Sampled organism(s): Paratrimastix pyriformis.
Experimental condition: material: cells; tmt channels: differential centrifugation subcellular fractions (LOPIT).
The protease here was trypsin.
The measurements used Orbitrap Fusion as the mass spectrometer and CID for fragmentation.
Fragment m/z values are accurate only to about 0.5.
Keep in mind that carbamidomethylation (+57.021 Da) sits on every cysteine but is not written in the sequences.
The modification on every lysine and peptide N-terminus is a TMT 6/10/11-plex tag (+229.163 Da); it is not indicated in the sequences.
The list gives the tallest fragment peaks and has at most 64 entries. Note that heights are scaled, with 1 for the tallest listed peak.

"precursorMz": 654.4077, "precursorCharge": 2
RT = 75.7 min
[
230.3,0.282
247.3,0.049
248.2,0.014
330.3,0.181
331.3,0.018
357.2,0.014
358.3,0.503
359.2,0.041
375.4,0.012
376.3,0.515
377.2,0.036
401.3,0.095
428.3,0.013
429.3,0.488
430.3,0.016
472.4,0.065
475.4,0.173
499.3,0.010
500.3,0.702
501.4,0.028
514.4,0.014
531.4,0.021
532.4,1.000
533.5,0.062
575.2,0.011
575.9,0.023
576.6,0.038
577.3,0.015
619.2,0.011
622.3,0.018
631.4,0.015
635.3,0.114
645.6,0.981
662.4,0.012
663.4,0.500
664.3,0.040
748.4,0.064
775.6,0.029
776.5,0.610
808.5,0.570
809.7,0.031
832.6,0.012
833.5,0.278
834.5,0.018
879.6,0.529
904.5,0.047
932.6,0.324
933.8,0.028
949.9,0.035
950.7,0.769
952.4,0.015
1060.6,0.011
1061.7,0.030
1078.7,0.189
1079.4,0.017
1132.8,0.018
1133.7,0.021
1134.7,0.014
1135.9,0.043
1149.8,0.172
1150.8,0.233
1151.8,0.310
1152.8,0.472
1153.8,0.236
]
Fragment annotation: a1 (330.3) | b1 (358.3) | y1 (376.3) | y1 M+1 (377.2) | a2 (401.3) | b2 (429.3) | b2 M+1 (430.3) | a3 (472.4) | y2 (475.4) | b3 (500.3) | b3 M+1 (501.4) | y3 (532.4) | y3 M+1 (533.5) | a4 (635.3) | b4 (663.4) | b4 M+1 (664.3) | a5 (748.4) | b5 (776.5) | y5 (808.5) | y5 M+1 (809.7) | b6 (833.5) | b6 M+1 (834.5) | y6 (879.6) | b7 (932.6) | y7 (950.7)
Proposed peptides: {"QAAYIGVK": "99%"}
Molecular formula: C55[13C]8H104N12[15N]2O15 | Calculated monoisotopic mass: 1306.8015 Da | Precursor mass error: -0.5 ppm | Share of listed intensity explained: 69% | Bonds covered: 7 of 7 | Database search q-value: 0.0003 | Order not fixed by the main ion series: none